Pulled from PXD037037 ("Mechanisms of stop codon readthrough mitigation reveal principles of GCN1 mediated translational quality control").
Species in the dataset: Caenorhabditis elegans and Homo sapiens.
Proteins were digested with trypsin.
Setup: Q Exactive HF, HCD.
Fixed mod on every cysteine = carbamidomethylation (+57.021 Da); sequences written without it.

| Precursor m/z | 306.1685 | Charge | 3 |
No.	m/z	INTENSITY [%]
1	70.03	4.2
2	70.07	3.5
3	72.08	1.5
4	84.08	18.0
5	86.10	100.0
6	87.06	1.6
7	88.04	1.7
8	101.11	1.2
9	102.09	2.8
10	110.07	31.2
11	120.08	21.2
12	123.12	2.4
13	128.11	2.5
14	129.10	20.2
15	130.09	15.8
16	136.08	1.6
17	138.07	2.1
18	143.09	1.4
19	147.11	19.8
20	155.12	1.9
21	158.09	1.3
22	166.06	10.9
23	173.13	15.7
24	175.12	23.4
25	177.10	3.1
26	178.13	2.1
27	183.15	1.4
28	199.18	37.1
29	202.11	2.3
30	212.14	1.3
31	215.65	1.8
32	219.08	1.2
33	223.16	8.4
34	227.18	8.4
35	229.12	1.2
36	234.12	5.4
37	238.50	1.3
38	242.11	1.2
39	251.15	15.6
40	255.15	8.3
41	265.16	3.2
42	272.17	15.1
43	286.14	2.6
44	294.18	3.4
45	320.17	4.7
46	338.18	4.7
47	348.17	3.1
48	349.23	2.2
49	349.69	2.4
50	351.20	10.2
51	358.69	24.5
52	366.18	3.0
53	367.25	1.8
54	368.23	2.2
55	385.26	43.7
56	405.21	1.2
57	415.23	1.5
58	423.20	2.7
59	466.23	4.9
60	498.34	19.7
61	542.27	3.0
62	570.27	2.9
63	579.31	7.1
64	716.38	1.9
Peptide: SIHLDGFK [confident, 99%]
Modifications: none; Molecular formula: C42H65N11O12; Precursor mass error: +2.5 ppm; Protein: Mitotic chromosome and X-chromosome-associated protein mix-1 (mix-1, Q09591); Position in protein: 5-12; Residues the ladder does not order: none
Peak assignments: 147.11 y(1), 294.18 y(2), 351.20 y(3), 466.23 y(4), 579.31 y(5), 716.38 y(6), 358.69 y(6) 2+, 415.23 y(7) 2+, 338.18 b(3), 129.10 y(1)-H2O, 130.09 y(1)-NH3, 349.69 y(6)-H2O 2+, 320.17 b(3)-H2O, 173.13 a(2), 223.16 IH-CO internal, 229.12 LD internal, 251.15 IH internal, 286.14 LDG internal, 366.18 HLD internal, 423.20 HLDG internal, 84.08 imm(K-NH3), 86.10 imm(L/I), 88.04 imm(D), 101.11 imm(K), 110.07 imm(H), 120.08 imm(F)